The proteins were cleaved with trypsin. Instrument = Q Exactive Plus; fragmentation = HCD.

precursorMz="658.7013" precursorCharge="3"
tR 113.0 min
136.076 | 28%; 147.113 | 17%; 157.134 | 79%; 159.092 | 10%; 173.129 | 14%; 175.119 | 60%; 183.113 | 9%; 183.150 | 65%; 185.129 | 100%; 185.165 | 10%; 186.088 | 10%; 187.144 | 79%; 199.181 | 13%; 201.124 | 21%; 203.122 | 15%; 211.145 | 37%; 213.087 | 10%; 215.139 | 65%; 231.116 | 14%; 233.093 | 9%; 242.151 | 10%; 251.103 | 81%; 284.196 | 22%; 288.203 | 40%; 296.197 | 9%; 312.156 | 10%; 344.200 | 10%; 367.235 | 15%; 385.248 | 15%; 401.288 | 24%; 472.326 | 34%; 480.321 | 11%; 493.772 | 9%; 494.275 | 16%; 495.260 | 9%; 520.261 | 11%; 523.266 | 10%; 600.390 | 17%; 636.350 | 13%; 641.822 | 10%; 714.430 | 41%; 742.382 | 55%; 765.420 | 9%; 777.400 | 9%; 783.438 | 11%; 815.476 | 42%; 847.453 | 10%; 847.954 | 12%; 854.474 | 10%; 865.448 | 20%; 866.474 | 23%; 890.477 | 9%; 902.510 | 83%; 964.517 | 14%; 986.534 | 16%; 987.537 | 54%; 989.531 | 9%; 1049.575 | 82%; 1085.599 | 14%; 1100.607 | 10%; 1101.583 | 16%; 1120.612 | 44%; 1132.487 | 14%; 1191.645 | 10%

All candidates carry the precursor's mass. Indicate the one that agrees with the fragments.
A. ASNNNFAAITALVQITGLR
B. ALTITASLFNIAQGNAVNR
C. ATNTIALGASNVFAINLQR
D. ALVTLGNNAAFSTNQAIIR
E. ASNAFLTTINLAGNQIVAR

D
Matching the b and y ions to the spectrum gives 2 for A, 2 for B, 2 for C, 16 for D and 1 for E.

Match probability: 99%
Labelled peaks:
a_2: 157.134
VT-28 internal: 173.129
y_1: 175.119
VT-18 internal: 183.113
b_2: 185.129
NA internal: 186.088
TL-28 internal: 187.144
VT internal: 201.124
TL internal: 215.139
b_3: 284.196
y_2: 288.203
b_4-18: 367.235
b_4: 385.248
y_3: 401.288
y_4: 472.326
b_5-18: 480.321
y_5: 600.390
y_6: 714.430
b_8-18: 765.420
b_8: 783.438
y_7: 815.476
b_9: 854.474
y_8: 902.510
y_9: 1049.575
y_10: 1120.612
y_11: 1191.645